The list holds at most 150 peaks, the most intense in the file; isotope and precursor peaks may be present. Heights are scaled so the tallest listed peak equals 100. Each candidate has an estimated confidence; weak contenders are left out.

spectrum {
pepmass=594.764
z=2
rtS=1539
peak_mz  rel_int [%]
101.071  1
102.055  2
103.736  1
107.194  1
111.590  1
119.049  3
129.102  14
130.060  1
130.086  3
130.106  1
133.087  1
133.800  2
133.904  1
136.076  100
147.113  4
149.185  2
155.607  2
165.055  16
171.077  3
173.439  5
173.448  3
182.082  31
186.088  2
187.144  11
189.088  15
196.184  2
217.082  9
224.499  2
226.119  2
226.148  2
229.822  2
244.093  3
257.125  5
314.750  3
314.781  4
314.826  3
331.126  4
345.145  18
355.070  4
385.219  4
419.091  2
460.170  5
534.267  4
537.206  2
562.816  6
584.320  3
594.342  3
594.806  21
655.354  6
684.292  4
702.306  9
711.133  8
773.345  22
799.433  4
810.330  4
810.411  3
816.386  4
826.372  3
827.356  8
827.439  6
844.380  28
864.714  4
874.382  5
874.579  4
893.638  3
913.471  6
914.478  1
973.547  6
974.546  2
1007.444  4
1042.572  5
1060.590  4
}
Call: SENEKNAAYY (very high)
Modified residues: none | Formula: C51H73N13O20 | Calculated monoisotopic mass: 1187.5095 Da | Explained intensity: 57% | Backbone bonds with an ion: 7 of 9 | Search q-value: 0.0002 | From protein: Lysine-specific demethylase 9 (RSBN1, Q5VWQ0) | Residues: 401-410 | Measured neutral mass: 1187.513 Da | Residues whose order the peaks leave open: S1-E2, K5-N6
Fragment ions:
- 102.055: immonium E
- 136.076: immonium Y
- 182.082: y(1)
- 186.088: int. NA
- 189.088: a(2)
- 217.082: b(2)
- 244.093: int. EN
- 257.125: int. NAA
- 331.126: b(3)
- 345.145: y(2)
- 385.219: int. KNAA
- 460.170: b(4)
- 684.292: b(6)-18
- 702.306: b(6)
- 773.345: b(7)
- 816.386: a(8)
- 826.372: b(8)-18
- 827.356: b(8)-17
- 844.380: b(8)
- 1007.444: b(9)

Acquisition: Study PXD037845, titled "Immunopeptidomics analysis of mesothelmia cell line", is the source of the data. Source species: Homo sapiens. Note that the peptides were measured with no protease digestion. Analysis was carried out on Orbitrap Fusion.